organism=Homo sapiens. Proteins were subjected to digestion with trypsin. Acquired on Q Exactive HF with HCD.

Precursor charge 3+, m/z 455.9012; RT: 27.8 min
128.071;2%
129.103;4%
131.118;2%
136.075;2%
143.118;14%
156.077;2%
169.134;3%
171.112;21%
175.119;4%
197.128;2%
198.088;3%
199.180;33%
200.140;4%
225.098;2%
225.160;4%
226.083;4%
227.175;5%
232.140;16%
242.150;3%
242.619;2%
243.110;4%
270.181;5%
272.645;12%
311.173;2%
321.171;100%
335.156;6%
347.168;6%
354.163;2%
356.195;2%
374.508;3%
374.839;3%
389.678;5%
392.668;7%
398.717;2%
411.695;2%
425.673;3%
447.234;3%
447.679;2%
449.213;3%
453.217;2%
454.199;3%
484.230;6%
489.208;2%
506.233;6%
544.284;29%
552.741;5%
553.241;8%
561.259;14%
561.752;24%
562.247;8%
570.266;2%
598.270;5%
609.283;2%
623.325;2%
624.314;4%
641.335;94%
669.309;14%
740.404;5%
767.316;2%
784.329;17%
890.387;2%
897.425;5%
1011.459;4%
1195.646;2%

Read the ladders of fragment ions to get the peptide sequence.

Charge 3+ and m/z 455.9012 put the neutral mass of the precursor at 1364.682 Da.

From the C-terminus, the y series, with water plus one proton (19.018) as its origin:
y1 175.119: +156.101 = R
y2 232.140: +57.021 = G
y3 347.168: +115.028 = D
y4 484.230: +137.062 = H
y5 598.270: +114.040 = N
y6 669.309: +71.039 = A
y7 784.329: +115.020 = D
y8 897.425: +113.096 = L/I
y9 1011.459: +114.034 = N
Spacing between the final y ion and MH+: 354.23 = an unresolved gap

From these steps alone: [gap 354.23]NLDANHDGR. L = Leu or Ile.

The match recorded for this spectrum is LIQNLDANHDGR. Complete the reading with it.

Gap 354.23 -> LIQ (354.227)
Peptide mass: 1364.680 Da (calculated).

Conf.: confident
Peak assignments: y1 at 175.12 | a2 at 199.18 | b2 at 227.18 | y2 at 232.14 | y4^2+ at 242.62 | y6^2+ at 335.16 | y3 at 347.17 | int. IQN at 356.20 | y7^2+ at 392.67 | y8^2+ at 449.21 | y4 at 484.23 | y9^2+ at 506.23 | y10-H2O^2+ at 561.26 | y10-NH3^2+ at 561.75 | y10^2+ at 570.27 | y5 at 598.27 | y6 at 669.31 | y7-NH3 at 767.32 | y7 at 784.33 | y8 at 897.43 | y9 at 1011.46